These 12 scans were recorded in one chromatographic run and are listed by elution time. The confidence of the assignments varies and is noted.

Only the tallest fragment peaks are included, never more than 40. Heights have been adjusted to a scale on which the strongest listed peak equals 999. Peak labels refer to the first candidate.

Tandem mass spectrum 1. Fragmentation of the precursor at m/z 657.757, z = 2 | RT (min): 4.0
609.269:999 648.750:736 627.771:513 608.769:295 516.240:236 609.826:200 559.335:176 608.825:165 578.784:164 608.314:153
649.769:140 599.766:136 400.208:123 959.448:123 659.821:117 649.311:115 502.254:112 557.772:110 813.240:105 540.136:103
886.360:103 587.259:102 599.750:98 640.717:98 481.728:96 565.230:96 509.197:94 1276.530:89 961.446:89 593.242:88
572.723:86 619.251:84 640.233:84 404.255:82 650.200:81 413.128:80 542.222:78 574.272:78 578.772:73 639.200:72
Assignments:
593.24  y10²⁺
609.27  y5-NH3
413.13  b4-H2O
608.77  p-H3PO4²⁺
648.75  p-H2O²⁺
Top hit: EEDGEEKS[+79.9663]PSK
Probability correct: 0.35
Competing matches: EEDGEEKSPS[+79.9663]K [0.10]

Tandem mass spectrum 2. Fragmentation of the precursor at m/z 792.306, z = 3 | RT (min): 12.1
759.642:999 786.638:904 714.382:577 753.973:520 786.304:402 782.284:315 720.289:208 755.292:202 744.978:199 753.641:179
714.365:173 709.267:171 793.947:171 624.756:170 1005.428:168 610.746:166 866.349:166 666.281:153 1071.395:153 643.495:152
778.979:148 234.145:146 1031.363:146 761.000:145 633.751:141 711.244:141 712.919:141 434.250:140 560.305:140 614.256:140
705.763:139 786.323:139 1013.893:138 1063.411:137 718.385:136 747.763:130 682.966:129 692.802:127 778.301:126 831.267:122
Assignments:
234.15  y2 +SK
560.31  y6
714.38  y8 +PG
755.29  y14²⁺
866.35  b7
747.76  b12²⁺
831.27  b13²⁺ +S[+79.9663]
1071.40  b19²⁺
782.28  b13-H3PO4²⁺
759.64  p-H3PO4³⁺
786.30  p-H2O³⁺
786.64  p-NH3³⁺
Top hit: SYNEEKDEDHC[+57.0215]SS[+79.9663]PGGTPASK
Probability correct: 0.30

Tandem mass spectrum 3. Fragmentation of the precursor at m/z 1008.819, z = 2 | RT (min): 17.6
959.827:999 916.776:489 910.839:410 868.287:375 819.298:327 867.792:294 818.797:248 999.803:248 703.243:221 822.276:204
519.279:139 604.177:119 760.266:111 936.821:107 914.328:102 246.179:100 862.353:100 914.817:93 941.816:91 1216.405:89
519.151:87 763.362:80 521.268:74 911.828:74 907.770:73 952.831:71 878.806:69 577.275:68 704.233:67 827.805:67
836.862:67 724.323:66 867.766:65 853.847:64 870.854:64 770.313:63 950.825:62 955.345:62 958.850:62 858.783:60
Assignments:
246.18  y2 +VK
519.28  y5 +DGT
763.36  y7 +DE
604.18  b5
703.24  b6 +V
760.27  b7 +G
1216.41  y11-H3PO4
827.81  y15-H3PO4²⁺
867.79  y15-H2O²⁺
868.29  y15-NH3²⁺
959.83  p-H3PO4²⁺
999.80  p-H2O²⁺
Top hit: S[+79.9663]PHSDVGC[+57.0215]S[+79.9663]S[+79.9663]DEDGTVK
Probability correct: 0.40
Competing matches: SPHS[+79.9663]DVGC[+57.0215]S[+79.9663]S[+79.9663]DEDGTVK [0.30]

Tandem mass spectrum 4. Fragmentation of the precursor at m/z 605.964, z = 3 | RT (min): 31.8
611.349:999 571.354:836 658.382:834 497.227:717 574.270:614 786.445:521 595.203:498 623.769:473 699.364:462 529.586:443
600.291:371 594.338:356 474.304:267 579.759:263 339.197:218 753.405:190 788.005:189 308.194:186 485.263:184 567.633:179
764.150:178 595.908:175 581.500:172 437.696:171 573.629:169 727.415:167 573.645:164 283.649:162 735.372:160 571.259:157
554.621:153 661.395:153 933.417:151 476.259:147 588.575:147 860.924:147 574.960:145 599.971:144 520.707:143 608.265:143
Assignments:
474.30  y4
571.35  y5 +P
658.38  y6 +S
786.45  y7 +Q
611.35  y11²⁺
595.20  b4
579.76  b9²⁺
497.23  b4-H3PO4
599.97  p-H2O³⁺
600.29  p-NH3³⁺
308.19  int(PPL)
Top hit: PC[+57.0215]RT[+79.9663]PPLQQSPSVIR
Probability correct: 0.85

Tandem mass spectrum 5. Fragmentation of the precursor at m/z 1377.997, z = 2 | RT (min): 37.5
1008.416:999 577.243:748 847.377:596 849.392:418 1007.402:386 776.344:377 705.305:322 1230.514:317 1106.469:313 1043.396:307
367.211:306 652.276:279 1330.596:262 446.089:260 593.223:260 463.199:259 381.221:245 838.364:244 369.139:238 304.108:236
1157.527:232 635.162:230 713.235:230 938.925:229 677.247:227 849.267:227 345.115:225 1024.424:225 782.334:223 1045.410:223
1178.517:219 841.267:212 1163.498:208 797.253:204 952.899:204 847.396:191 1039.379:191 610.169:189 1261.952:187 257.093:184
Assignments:
463.20  y3 +C[+57.0215]QR
577.24  y4 +N
705.31  y5 +Q
776.34  y6 +A
847.38  y7 +A
1007.40  y8 +C[+57.0215]
1106.47  y9 +V
Top hit: YDWSGAEES[+79.9663]DDENAVC[+57.0215]AAQNC[+57.0215]QR
Probability correct: 0.65
Competing matches: YDWS[+79.9663]GAEESDDENAVC[+57.0215]AAQNC[+57.0215]QR [0.25]

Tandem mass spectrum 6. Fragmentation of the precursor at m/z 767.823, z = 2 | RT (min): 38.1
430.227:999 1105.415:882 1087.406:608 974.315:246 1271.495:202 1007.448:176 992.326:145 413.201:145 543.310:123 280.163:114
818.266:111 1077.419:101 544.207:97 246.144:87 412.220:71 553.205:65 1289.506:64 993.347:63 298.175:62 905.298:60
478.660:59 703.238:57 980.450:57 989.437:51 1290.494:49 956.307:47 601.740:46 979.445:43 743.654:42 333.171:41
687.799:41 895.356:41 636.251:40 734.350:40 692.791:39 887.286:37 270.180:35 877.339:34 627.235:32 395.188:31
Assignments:
246.14  y2 +IN
333.17  y3 +S
430.23  y4 +P
543.31  y5 +L
703.24  b5
818.27  b6 +D
905.30  b7 +S
992.33  b8 +S
1105.42  b9 +L
553.21  b9²⁺
601.74  b10²⁺ +P
1289.51  b11 +S
412.22  y4-H2O
413.20  y4-NH3
887.29  b7-H2O
974.32  b8-H2O
1087.41  b9-H2O
544.21  b9-H2O²⁺
1271.50  b11-H2O
636.25  b11-H2O²⁺
692.79  b12-H2O²⁺
1077.42  a9
280.16  int(SLP-H2O)
298.18  int(SLP)
Top hit: RSSY[+79.9663]EDSSLPSIN
Probability correct: 0.65
Competing matches: RSS[+79.9663]YEDSSLPSIN [0.20]; RS[+79.9663]SYEDSSLPSIN [0.15]

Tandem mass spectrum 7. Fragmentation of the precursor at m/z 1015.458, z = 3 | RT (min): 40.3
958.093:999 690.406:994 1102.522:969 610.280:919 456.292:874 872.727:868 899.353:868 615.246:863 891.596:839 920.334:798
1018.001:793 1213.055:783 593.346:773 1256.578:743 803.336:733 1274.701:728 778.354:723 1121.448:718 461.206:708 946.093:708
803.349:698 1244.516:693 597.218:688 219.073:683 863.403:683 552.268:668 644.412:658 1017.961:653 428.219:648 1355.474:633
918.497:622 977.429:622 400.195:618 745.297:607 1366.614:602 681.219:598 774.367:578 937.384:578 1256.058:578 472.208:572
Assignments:
456.29  y4
593.35  y5 +H
690.41  y6 +P
918.50  y8 +NN
958.09  y27³⁺
1018.00  y19-NH3²⁺
610.28  b7-H3PO4
1366.61  b15-H3PO4
Top hit: TAPS[+79.9663]PSSPTSPTSDATTSLEMNNPHAIPR
Probability correct: 0.15
Competing matches: TAPSPSS[+79.9663]PTSPTSDATTSLEMNNPHAIPR [0.15]; TAPSPSSPTS[+79.9663]PTSDATTSLEMNNPHAIPR [0.05]; T[+79.9663]APSPSSPTSPTSDATTSLEMNNPHAIPR [0.05]

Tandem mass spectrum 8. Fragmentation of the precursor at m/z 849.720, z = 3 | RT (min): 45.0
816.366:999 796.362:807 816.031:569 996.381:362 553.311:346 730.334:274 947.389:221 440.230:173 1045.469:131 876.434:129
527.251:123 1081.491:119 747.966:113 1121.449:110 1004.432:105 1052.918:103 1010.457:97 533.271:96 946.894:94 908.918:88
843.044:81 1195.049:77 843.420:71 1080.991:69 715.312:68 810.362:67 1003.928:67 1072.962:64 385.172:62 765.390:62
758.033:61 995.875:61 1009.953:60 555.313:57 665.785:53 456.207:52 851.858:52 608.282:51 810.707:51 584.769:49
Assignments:
730.33  y6
843.42  y7 +L
1009.95  y17²⁺
1045.47  y18²⁺ +A
1080.99  y19²⁺ +A
796.36  y21³⁺ +PE
385.17  b4
456.21  b5 +A
527.25  b6 +A
851.86  b16²⁺
843.04  p-H2O³⁺
1010.46  y17²⁺+i
1081.49  y19²⁺+i
Top hit: ASPEAAST[+79.9663]PRDPIDVDLPEEAER with an M+2 precursor
Probability correct: 0.40
Competing matches: ASPEAAS[+79.9663]TPRDPIDVDLPEEAER with an M+2 precursor [0.20]

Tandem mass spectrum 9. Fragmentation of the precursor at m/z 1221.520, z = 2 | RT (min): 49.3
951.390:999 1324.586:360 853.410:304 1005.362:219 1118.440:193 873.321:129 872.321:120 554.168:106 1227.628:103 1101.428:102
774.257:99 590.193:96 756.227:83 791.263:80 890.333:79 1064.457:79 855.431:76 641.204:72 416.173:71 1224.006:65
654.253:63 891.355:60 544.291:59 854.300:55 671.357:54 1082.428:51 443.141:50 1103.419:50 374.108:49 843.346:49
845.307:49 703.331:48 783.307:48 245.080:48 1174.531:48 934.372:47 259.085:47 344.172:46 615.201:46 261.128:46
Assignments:
654.25  y5
783.31  y6 +E
951.39  y8 +PA
1064.46  y9 +I
1324.59  y11 +PY
590.19  b5
791.26  b7 +SN
890.33  b8 +V
1005.36  b9 +D
1118.44  b10 +L
853.41  y8-H3PO4
934.37  y8-NH3
872.32  b8-H2O
873.32  b8-NH3
1101.43  b10-NH3
416.17  int(SNVD)
Top hit: EEEDSSNVDLPYIPAENS[+79.9663]PTR
Probability correct: 0.70
Competing matches: EEEDSSNVDLPYIPAENSPT[+79.9663]R [0.20]

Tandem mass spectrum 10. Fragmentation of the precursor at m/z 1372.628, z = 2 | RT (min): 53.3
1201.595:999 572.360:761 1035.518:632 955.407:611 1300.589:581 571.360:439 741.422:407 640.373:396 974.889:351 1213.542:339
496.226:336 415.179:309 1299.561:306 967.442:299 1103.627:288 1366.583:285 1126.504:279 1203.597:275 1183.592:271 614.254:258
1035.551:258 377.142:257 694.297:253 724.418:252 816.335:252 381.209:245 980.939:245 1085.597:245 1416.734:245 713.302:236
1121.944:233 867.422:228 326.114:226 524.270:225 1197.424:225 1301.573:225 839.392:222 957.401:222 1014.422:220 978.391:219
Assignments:
571.36  y5
839.39  y7 +TS[+79.9663]
1035.52  y9 +PV
1299.56  y11 +PS[+79.9663]
415.18  b4
640.37  y6-H3PO4
741.42  y7-H3PO4
1201.60  y11-H3PO4
496.23  b5-H2O
955.41  b9-H2O
572.36  y5+i
Top hit: EPTSVSENEGISTIPS[+79.9663]PVTS[+79.9663]PVLSR with an M+1 precursor
Probability correct: 0.80
Competing matches: EPTSVSENEGISTIPS[+79.9663]PVTSPVLS[+79.9663]R with an M+1 precursor [0.05]

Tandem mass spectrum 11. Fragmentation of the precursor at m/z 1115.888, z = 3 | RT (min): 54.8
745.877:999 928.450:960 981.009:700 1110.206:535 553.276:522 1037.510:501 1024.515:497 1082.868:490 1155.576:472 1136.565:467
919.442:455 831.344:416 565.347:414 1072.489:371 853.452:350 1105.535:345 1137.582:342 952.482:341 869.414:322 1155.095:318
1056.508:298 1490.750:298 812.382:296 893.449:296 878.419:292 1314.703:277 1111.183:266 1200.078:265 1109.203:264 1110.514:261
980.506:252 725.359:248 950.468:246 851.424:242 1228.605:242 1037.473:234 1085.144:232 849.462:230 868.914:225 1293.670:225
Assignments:
553.28  y5
725.36  y7 +AT
893.45  y9 +PA
950.47  y10 +G
1037.51  y11 +S
1136.57  y12 +V
1490.75  y16
745.88  y16²⁺
980.51  y21²⁺
1137.58  y25²⁺
1314.70  y28²⁺ +LQL
831.34  b8
1072.49  b10 +QL
928.45  b19²⁺
1105.54  b23²⁺
1155.10  b24²⁺ +V
812.38  b17-H2O²⁺
868.91  b18-H2O²⁺
869.41  b18-NH3²⁺
919.44  b19-H2O²⁺
1110.21  p-NH3³⁺
Top hit: AHSS[+79.9663]PASLQLGAVSPGTLTPTGVVSGPAATPTAQH
Probability correct: 0.60
Competing matches: AHS[+79.9663]SPASLQLGAVSPGTLTPTGVVSGPAATPTAQH [0.15]; AHSSPAS[+79.9663]LQLGAVSPGTLTPTGVVSGPAATPTAQH [0.10]

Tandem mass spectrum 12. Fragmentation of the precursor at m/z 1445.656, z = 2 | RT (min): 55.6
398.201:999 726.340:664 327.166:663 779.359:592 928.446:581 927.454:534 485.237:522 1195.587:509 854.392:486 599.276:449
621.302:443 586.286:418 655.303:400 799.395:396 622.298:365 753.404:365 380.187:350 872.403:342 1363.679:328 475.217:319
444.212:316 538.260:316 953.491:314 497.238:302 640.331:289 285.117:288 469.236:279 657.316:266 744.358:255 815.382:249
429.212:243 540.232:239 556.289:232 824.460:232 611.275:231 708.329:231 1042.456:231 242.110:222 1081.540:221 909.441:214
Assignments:
285.12  y2 +EH
398.20  y3 +L
640.33  y5 +EL
753.40  y6 +L
824.46  y7 +A
953.49  y8 +E
1081.54  y10 +GA
1195.59  y12 +GG
1363.68  y14 +PA
444.21  b5
586.29  b7 +AA
657.32  b8 +A
744.36  b9 +S
815.38  b10 +A
380.19  y3-H2O
242.11  b3-H2O
497.24  b6-H2O
726.34  b9-H2O
1042.46  b13-H2O
327.17  int(APSA)
485.24  int(PSAAAS)
Top hit: STAPSAAASASASAAASS[+79.9663]PAGGGAEALELLEH
Probability correct: 0.60
Competing matches: STAPSAAASASASAAAS[+79.9663]SPAGGGAEALELLEH [0.20]

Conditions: The sample comes from Homo sapiens. For digestion, trypsin was used. What were the spectra measured on? autoflex.